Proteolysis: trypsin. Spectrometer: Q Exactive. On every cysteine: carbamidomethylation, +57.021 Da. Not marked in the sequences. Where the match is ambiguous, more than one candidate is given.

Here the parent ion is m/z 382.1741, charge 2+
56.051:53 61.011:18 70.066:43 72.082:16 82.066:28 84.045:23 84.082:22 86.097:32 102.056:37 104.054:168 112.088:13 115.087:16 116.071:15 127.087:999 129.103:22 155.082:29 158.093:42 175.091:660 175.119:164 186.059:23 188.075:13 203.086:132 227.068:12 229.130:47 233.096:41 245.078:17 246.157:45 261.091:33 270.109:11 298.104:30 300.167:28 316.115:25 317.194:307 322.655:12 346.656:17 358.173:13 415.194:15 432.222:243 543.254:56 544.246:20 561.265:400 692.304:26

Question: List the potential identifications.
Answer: AMEDAAR, probability 99%

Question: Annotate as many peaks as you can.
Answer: 175.091 [a2], 561.265 [y5], 317.194 [y3], 432.222 [y4], 104.054 [M immonium], 175.119 [y1], 203.086 [b2], 543.254 [y5-H2O], 229.130 [y2-NH3], 246.157 [y2], 158.093 [y1-NH3], 233.096 [int ME-CO], 102.056 [E immonium], 261.091 [int ME], 298.104 [int EDA-H2O], 300.167 [y3-NH3], 692.304 [y6], 316.115 [int EDA], 84.045 [E-H2O immonium], 245.078 [int ED], 346.656 [y6²⁺], 415.194 [y4-NH3], 112.088 [R-NH3 immonium], 227.068 [int ED-H2O]

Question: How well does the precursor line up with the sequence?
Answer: The error is +0.8 ppm relative to the theoretical m/z of 382.1738.

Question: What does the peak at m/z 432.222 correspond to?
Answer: m/z 432.222 is y4: the last 4 residues (DAAR), charge 1+.